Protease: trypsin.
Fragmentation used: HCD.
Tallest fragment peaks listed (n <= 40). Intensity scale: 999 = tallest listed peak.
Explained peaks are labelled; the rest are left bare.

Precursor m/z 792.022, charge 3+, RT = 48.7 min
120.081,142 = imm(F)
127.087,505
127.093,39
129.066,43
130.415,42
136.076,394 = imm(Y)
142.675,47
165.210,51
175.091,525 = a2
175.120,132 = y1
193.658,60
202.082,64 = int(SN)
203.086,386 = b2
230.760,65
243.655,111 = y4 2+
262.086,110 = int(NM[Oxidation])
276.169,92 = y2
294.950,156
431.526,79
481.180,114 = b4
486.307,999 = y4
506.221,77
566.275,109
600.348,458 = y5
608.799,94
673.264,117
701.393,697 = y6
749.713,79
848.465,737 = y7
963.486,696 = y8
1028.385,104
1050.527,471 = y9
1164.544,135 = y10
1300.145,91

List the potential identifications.
AMYDLNM[Oxidation]NGPSNSDFTNPLTR - secure